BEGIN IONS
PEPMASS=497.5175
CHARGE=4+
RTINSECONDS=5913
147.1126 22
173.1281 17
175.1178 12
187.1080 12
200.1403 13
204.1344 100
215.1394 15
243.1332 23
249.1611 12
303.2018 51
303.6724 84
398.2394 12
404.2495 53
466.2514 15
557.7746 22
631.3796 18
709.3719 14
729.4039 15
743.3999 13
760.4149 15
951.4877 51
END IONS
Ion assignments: 147.1126: y1 +K; 204.1344: y2 +G; 303.2018: y3 +V; 404.2495: y4 +T; 631.3796: y6 +NL; 760.4149: y7 +E; 709.3719: b6; 951.4877: b8 +LE; 557.7746: b9²⁺ +Y; 187.1080: y2-NH3; 743.3999: y7-NH3; 215.1394: int LT; 243.1332: int LE
First choice: SKHQDILEYLENLTVGK
Estimated confidence: 0.99
Calculated monoisotopic mass: 1986.0422 Da
Bonds covered: 9 of 16
From protein: CBS-HotDog domain-containing transcription factor SpxR (spxR, A0AAX1K305)
Organism: Streptococcus mutans
Order not fixed by the main ion series: S1-I6, L7-E8, N12-L13

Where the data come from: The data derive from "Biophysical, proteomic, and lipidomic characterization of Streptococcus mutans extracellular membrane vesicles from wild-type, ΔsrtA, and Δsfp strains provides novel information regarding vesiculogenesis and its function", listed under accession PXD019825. Material from Streptococcus mutans serotype C was analysed. Experimental condition: material: cytoplasmic membrane; medium: Terleckyj defined medium; genotype: wild type. Digest: trypsin. Which instrument? Q Exactive HF.